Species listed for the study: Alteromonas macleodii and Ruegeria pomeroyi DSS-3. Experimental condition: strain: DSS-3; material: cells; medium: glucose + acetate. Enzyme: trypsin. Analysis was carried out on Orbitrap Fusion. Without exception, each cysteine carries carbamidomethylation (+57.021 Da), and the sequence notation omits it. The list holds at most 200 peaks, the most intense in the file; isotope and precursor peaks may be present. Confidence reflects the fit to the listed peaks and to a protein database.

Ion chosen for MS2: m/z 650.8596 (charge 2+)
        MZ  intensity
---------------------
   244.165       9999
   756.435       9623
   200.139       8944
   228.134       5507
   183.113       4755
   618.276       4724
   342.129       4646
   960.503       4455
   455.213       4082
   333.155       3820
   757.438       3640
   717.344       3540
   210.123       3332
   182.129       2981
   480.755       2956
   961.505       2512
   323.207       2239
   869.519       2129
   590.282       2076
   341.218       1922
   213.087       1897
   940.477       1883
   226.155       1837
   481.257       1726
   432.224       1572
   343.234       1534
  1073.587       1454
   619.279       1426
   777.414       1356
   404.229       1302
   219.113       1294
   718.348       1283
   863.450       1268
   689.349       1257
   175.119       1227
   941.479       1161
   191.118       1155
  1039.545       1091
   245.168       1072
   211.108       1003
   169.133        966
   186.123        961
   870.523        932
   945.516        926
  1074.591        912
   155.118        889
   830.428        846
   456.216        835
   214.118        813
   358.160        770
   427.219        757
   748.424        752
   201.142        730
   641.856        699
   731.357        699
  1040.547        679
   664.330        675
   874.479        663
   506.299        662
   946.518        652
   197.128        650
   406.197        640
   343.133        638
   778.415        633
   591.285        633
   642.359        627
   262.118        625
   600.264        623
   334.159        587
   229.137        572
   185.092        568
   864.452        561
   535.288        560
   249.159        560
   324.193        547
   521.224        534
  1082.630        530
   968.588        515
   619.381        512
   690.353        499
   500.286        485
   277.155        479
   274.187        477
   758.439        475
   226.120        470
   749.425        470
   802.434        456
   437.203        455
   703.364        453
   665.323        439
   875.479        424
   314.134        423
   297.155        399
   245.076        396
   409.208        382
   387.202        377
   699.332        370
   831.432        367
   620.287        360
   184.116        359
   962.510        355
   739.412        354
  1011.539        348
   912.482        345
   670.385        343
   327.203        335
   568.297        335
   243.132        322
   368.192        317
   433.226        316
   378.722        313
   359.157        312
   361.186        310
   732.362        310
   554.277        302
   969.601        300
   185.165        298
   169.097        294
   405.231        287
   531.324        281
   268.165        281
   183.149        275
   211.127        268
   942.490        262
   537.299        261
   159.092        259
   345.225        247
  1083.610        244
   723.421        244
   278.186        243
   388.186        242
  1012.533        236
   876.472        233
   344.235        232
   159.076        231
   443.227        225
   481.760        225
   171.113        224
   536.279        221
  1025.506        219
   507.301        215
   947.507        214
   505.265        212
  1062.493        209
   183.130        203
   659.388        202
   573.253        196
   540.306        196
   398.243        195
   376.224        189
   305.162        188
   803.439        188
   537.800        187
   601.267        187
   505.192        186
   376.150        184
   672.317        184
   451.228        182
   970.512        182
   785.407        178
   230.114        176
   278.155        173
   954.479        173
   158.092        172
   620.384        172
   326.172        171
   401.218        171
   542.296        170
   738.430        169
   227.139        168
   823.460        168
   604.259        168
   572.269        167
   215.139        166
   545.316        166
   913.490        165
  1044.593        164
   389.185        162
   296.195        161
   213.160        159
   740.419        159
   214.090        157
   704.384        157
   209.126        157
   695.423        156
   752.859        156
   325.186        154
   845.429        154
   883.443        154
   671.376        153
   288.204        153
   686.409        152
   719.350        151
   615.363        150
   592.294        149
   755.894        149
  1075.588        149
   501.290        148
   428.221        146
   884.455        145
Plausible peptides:
- QVLPDELYVPK	0.99
Modifications: none
Monoisotopic mass: 1299.7075 Da
Precursor mass error: -2.2 ppm
Share of listed intensity explained: 59%
Bond coverage: 8 of 10
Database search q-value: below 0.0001
Protein's organism: Ruegeria pomeroyi
Peak labels:
244.165 y2
343.234 y3
506.299 y4
619.381 y5
748.424 y6
863.450 y7
432.224 y7(2+)
960.503 y8
480.755 y8(2+)
1073.587 y9
537.299 y9(2+)
228.134 b2
341.218 b3
226.155 y2-H2O
227.139 y2-NH3
210.123 b2-H2O
211.108 b2-NH3
323.207 b3-H2O
324.193 b3-NH3
535.288 b5-H2O
664.330 b6-H2O
777.414 b7-H2O
940.477 b8-H2O
1039.545 b9-H2O
200.139 a2
641.856 p-H2O(2+)
169.133 internal VP-CO
185.092 internal PD-CO
185.165 internal VL-CO
197.128 internal VP
213.087 internal PD
213.160 internal VL
215.139 internal EL-CO
243.132 internal EL
245.076 internal DE
249.159 internal LY-CO
277.155 internal LY
326.172 internal LPD
342.129 internal PDE
358.160 internal DEL
376.224 internal LYV
388.186 internal ELY-H2O
406.197 internal ELY
455.213 internal LPDE
505.265 internal ELYV
521.224 internal DELY
618.276 internal PDELY
717.344 internal PDELYV
201.142 a2 isotope
211.127 b2-H2O isotope
214.090 internal PD isotope
229.137 b2 isotope
245.168 y2 isotope
278.155 internal LY isotope
343.133 internal PDE isotope
344.235 y3 isotope
456.216 internal LPDE isotope
481.257 y8(2+) isotope
481.760 y8(2+) 2nd isotope
507.301 y4 isotope
537.800 y9(2+) isotope
619.279 internal PDELY isotope
620.287 internal PDELY 2nd isotope
620.384 y5 isotope
642.359 p-H2O(2+) isotope
718.348 internal PDELYV isotope
719.350 internal PDELYV 2nd isotope
749.425 y6 isotope
778.415 b7-H2O isotope
864.452 y7 isotope
941.479 b8-H2O isotope
942.490 b8-H2O 2nd isotope
961.505 y8 isotope
962.510 y8 2nd isotope
1040.547 b9-H2O isotope
1074.591 y9 isotope
1075.588 y9 2nd isotope